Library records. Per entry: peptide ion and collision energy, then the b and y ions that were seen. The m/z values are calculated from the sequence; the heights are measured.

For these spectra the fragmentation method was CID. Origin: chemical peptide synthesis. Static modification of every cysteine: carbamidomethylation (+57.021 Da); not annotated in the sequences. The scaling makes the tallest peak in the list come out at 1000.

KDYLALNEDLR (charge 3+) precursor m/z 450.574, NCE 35
BEGIN PEAKS
144.605 <1> y2++
175.119 <57> y1
202.119 <3> y3++
204.100 <1> b3++
244.129 <40> b2
260.642 <6> b4++
266.640 <22> y4++
288.203 <102> y2
296.160 <132> b5++
323.661 <406> y5++
352.703 <315> b6++
380.203 <329> y6++
403.230 <235> y3
407.193 <99> b3
409.724 <111> b7++
415.722 <42> y7++
472.264 <25> y8++
474.245 <154> b8++
520.277 <175> b4
532.273 <326> y4
588.301 <30> b10++
591.314 <1000> b5
611.309 <53> y10++
646.315 <422> y5
704.398 <257> b6
759.400 <24> y6
818.441 <27> b7
830.437 <4> y7
947.483 <1> b8
1062.510 <1> b9
1175.594 <1> b10
END PEAKS

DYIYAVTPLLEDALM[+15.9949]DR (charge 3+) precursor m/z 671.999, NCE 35
BEGIN PEAKS
219.094 <7> y3++
275.636 <8> y4++
279.098 <101> b2
290.146 <37> y2
311.155 <20> y5++
368.668 <18> y6++
392.182 <95> b3
433.190 <16> y7++
437.181 <99> y3
546.274 <32> y9++
550.265 <97> y4
555.245 <85> b4
594.800 <237> y10++
621.302 <115> y5
626.282 <155> b5
645.324 <1000> y11++
725.350 <336> b6
730.377 <135> y13++
736.329 <68> y6
811.908 <638> y14++
826.398 <78> b7
865.372 <120> y7
868.450 <350> y15++
923.451 <23> b8
949.982 <19> y16++
978.456 <32> y8
1036.535 <22> b9
1091.540 <10> y9
1149.619 <13> b10
1188.593 <27> y10
1278.662 <3> b11
1289.641 <8> y11
1393.689 <2> b12
1464.726 <4> b13
END PEAKS

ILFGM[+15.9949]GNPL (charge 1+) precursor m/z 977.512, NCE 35
BEGIN PEAKS
343.198 <3> y3
374.244 <2> b3
400.219 <11> y4
431.265 <7> b4
547.254 <27> y5
578.301 <76> b5
604.276 <242> y6
635.322 <95> b6
749.365 <1000> b7
751.344 <441> y7
846.418 <116> b8
864.428 <41> y8
END PEAKS